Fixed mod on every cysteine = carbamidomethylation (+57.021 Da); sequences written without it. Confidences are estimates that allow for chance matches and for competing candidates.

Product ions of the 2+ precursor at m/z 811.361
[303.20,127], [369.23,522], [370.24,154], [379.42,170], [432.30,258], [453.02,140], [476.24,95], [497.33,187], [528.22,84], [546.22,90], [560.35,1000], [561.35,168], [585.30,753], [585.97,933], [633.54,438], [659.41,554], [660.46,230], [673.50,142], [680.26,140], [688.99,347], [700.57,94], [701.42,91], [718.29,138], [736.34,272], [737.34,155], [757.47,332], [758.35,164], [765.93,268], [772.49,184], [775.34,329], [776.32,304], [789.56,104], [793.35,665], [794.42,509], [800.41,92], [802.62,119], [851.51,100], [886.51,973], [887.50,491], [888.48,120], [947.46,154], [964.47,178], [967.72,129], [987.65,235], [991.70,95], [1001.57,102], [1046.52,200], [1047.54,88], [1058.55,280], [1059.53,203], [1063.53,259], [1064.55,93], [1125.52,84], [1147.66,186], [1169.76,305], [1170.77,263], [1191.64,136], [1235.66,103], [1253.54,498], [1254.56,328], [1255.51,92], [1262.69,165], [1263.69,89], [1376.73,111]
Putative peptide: EFASEGDPEYQPPR
Confidence: 99%
PTMs: none
Molecular formula: C71H100N18O26
Calculated monoisotopic mass: 1620.7056 Da
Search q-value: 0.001
Protein: Uncharacterized protein (CHLRE_16g656250v5, A8J8G5)
Taxon: Chlamydomonas reinhardtii
Residues the ladder does not order: E1-F2, A3-E5, E9-Y10, P12-R14
Identified fragments: 369.23 is y3, 497.33 is y4, 789.56 is y6, 886.51 is y7, 1001.57 is y8, 1058.55 is y9, 673.50 is y12++, 736.34 is b7, 1125.52 is b10, 1253.54 is b11, 546.22 is b5-H2O, 718.29 is b7-H2O, 802.62 is precursor-H2O++, 370.24 is y3 M+1, 737.34 is b7 M+1, 887.50 is y7 M+1, 1059.53 is y9 M+1, 1254.56 is b11 M+1

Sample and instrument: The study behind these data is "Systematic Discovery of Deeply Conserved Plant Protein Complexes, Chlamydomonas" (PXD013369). Sample origin: Chlamydomonas reinhardtii. Protease for the digest: trypsin. MS2 resolution: low (0.5 m/z tolerance).